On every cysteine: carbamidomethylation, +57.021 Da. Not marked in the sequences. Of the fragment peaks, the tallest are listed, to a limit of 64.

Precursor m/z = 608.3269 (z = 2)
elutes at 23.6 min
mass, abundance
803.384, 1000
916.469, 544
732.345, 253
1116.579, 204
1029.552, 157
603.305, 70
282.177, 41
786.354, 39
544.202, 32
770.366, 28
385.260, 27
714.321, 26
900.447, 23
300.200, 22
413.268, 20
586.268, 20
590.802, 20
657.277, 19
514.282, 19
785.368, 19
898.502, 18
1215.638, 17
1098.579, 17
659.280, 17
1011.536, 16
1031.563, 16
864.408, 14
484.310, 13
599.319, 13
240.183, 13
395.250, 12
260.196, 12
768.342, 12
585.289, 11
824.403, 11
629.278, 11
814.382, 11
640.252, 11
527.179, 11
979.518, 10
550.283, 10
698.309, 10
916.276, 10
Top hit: VSLLAENNDLK
How sure: very high
Lower-ranked matches: none close
Modified residues: none
Formula: C52H90N14O19
Calculated monoisotopic mass: 1214.6507 Da
Share of listed intensity explained: 85%
Bond coverage: 7 of 10
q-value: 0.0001
Protein's organism: Periconia digitata
Observed mass: 1214.639 Da
Order not shown by the fragments: N7-D9, L10-K11
Ions assigned: y2 +LK (260.196), y5 +NND (603.305), y6 +E (732.345), y7 +A (803.384), y8 +L (916.469), y9 +L (1029.552), y10 +S (1116.579), b4 (413.268), b5 +A (484.310), y5-H2O (585.289), y7-H2O (785.368), y7-NH3 (786.354), y9-H2O (1011.536), y10-H2O (1098.579), y10-NH3++ (550.283), b3-H2O (282.177), b8-NH3 (824.403), p-H2O++ (599.319)

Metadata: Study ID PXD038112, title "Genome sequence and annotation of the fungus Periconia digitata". The sample was prepared from Periconia digitata. Recorded for this sample: strain: Y3 (CNCM I-4278); material: mycelium. Enzyme: trypsin. Instrument for these spectra: timsTOF Pro.